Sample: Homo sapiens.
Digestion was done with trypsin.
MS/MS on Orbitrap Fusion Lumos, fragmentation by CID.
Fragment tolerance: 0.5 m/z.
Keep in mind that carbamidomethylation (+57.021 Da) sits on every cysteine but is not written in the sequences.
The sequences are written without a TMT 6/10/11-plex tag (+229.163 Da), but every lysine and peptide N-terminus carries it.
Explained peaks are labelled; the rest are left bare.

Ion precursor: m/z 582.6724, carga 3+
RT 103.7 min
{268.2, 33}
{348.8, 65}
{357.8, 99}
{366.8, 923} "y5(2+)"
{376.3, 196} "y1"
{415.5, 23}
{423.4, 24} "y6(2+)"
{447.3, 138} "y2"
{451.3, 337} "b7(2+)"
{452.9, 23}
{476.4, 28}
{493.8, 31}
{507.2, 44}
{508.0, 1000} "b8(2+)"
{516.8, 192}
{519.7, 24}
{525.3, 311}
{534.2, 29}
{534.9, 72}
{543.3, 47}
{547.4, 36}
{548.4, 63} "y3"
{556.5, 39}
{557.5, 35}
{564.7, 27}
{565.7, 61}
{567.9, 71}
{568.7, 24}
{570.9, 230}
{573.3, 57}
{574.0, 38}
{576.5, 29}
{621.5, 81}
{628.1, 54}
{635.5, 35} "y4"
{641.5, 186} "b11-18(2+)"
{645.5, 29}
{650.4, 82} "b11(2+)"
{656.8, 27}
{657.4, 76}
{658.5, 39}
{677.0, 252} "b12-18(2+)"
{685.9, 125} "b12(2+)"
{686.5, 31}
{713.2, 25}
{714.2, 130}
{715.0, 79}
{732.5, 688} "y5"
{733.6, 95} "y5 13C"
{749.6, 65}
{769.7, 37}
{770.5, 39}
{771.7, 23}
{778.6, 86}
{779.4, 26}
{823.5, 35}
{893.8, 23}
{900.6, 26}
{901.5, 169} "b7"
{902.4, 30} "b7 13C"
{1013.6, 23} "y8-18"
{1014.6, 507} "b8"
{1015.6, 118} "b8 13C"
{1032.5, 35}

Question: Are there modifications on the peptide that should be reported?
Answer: No modification to report.

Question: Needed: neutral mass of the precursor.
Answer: Mass (neutral) 1744.995 Da, computed as (m/z − 1.00728) × 3.

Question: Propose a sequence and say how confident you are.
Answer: GSVLEDAIPSTAK
ID confidence: confident, 99%

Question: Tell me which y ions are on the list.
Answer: y1, y2, y3, y4, y5 and y6.

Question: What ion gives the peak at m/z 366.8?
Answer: The ion y5(2+) gives the peak at m/z 366.8; it corresponds to the last 5 residues (PSTAK), charge 2+.

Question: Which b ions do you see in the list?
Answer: b7, b8, b11 and b12.